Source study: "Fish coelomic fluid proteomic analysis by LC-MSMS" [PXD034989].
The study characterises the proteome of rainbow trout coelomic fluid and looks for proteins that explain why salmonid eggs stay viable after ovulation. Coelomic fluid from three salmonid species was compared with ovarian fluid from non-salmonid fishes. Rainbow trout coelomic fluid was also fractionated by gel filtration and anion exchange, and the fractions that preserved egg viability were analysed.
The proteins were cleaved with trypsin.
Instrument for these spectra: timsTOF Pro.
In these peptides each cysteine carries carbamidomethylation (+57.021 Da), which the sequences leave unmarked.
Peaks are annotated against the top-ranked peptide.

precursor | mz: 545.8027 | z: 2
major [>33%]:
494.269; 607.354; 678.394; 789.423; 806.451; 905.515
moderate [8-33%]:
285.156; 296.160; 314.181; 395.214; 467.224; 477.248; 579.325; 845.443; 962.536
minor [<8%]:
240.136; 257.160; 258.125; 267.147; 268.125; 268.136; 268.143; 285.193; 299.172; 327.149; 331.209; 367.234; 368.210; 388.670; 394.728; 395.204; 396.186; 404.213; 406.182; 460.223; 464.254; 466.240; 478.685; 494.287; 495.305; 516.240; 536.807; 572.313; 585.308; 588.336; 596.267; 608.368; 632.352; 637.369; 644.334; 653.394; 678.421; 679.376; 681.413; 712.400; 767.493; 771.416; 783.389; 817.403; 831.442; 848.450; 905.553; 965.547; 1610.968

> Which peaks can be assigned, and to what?
a_3 (257.160) | b_3-H2O (267.147) | b_3-NH3 (268.125) | b_3 (285.156) | int. VQA (299.172) | y_3-NH3 (314.181) | y_3 (331.209) | b_4-H2O (395.204) | y_7-NH3^2 (395.214) | b_4-NH3 (396.186) | b_5-H2O (466.240) | b_5-NH3 (467.224) | y_4-NH3 (477.248) | y_4 (494.269) | precursor-H2O^2 (536.807) | b_6-H2O (579.325) | y_5 (607.354) | y_6 (678.394) | y_7-NH3 (789.423) | y_7 (806.451) | y_8 (905.515) | y_9 (962.536)

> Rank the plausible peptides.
{"QGVQAIYGVR": "99%"}